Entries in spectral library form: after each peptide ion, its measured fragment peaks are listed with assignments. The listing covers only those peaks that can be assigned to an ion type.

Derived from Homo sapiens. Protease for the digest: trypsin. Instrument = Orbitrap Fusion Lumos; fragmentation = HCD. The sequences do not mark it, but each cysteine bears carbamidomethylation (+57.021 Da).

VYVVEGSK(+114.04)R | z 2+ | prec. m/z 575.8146
136.075	35	imm(Y)
175.118	5	y1
235.144	62	a2
263.139	86	b2
328.184	6	internal-VVE
362.207	28	b3
561.310	42	y4
672.339	8	y5-H2O
690.353	79	y5
789.422	100	y6
888.491	76	y7
Certainty: 99%

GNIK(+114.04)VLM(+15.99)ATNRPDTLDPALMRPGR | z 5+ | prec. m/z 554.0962
172.071	10	b2
285.155	5	b3
342.214	5	internal-K(+114.04)V
356.231	4	internal-IK(+114.04)
440.746	3	y8-NH3++
449.258	100	y8++
455.297	5	internal-IK(+114.04)V
506.768	4	y9++
510.267	5	b4-NH3
527.294	4	b4
570.306	6	y15+++
603.984	19	y16+++
609.335	5	b5-NH3
613.837	4	y11++
626.357	8	b5
627.663	44	y17+++
676.674	35	y18+++
714.368	16	y19+++
719.875	4	y13++
747.392	11	y20+++
Certainty: 99%